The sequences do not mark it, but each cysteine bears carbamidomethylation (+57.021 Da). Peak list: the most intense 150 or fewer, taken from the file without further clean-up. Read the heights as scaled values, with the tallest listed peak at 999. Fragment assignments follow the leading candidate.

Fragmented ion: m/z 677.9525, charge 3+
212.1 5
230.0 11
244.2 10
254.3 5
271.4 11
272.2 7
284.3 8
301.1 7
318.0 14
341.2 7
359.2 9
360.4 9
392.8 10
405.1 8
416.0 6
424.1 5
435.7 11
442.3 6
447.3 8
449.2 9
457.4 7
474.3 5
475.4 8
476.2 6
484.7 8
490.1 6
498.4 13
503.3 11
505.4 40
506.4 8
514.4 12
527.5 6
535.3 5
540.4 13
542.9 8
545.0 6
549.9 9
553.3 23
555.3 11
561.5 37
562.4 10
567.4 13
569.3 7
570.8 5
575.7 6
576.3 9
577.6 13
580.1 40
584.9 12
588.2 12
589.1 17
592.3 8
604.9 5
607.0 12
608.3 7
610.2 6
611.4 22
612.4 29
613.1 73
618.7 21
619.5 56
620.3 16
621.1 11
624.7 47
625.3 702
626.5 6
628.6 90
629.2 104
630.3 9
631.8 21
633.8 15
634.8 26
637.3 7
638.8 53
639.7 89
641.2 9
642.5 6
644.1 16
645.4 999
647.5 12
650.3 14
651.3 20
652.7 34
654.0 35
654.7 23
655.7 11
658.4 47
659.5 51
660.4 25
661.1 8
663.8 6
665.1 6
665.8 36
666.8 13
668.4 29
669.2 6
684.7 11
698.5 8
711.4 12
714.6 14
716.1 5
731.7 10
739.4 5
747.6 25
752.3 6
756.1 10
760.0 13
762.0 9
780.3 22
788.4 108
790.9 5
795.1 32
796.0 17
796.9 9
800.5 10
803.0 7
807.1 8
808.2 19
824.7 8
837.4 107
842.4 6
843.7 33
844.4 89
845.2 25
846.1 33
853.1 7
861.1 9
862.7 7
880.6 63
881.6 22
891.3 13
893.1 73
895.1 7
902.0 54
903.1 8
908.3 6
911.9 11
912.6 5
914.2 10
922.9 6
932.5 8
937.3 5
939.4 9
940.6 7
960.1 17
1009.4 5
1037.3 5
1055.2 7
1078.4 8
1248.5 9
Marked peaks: y8++ at 505.4, y14++ at 837.4, y15++ +E at 902.0, b11++ at 625.3, b16+++ at 629.2, y14-H3PO4++ at 788.4, b15-H3PO4++ at 846.1, precursor-H3PO4+++ at 645.4
Possible peptides: {"TKEPEEAAS(ph)PESERS(ph)PK": "more likely than not, 70%", "TKEPEEAAS(ph)PES(ph)ERSPK": "less likely, 10%"}
Positional isomers that this scan does not fully resolve.
Neutral mass: 2030.836 Da

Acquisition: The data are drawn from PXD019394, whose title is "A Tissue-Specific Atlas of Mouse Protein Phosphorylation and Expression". Organism(s): Mus musculus. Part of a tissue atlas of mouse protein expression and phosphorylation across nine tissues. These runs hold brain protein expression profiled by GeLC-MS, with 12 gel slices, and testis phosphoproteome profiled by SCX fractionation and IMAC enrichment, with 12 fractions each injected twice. The peptides come from proteins digested with trypsin. MS2 spectra: CID, acquired on LTQ Orbitrap. Fragment m/z values are accurate only to about 0.5.